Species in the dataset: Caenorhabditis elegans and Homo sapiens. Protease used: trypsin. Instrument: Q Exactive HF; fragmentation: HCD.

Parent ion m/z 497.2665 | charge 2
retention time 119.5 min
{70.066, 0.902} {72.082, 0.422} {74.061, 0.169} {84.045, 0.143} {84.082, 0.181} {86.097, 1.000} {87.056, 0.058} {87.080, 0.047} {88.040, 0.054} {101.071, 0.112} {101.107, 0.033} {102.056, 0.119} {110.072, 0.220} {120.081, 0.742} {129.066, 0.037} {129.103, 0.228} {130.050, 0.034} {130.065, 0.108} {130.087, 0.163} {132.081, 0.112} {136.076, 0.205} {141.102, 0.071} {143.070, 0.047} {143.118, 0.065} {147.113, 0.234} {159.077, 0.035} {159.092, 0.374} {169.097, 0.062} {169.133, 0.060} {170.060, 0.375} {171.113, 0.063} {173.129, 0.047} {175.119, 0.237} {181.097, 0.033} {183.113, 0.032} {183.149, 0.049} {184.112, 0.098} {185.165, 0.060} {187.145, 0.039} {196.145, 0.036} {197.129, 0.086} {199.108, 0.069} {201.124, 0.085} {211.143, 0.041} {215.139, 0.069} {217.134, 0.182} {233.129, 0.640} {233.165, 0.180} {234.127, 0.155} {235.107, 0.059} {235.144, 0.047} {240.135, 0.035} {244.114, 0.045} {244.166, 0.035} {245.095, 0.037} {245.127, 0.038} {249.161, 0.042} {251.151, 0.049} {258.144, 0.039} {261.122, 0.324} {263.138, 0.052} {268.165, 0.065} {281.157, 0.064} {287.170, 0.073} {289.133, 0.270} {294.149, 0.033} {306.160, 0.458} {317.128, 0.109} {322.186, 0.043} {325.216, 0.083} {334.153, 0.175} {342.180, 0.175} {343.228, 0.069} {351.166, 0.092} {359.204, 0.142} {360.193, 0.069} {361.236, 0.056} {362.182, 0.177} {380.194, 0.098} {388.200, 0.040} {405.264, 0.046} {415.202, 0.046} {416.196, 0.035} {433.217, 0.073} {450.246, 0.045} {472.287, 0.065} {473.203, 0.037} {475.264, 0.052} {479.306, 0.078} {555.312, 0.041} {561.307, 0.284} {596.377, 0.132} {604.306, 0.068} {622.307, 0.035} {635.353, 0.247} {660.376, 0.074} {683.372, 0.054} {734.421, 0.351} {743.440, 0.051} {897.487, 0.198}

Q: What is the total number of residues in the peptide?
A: The peptide is 8 residues long.

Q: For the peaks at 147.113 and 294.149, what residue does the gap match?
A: Gap 147.036: methionine (M) with oxidation, residue mass 147.035.

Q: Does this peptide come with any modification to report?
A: Yes, report oxidation on M7.

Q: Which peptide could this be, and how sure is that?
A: WFVPLGM[+15.9949]K
Posterior probability: 98%
Other contenders: none close

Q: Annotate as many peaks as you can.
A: 147.113 -> y1; 294.149 -> y2; 561.307 -> y5; 281.157 -> y5²⁺; 660.376 -> y6; 334.153 -> b2; 129.103 -> y1-H2O; 130.087 -> y1-NH3; 287.170 -> y3-CH4SO; 596.377 -> y6-CH4SO; 743.440 -> y7-CH4SO; 306.160 -> a2; 268.165 -> internal PLG; 415.202 -> internal PLGM[+15.9949]; 70.066 -> immonium P; 72.082 -> immonium V; 84.082 -> immonium K-NH3; 86.097 -> immonium L/I; 101.107 -> immonium K; 120.081 -> immonium F; 159.092 -> immonium W

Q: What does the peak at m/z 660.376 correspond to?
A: The identity of the m/z 660.376 peak is y6: the last 6 residues (VPLGMK), charge 1+.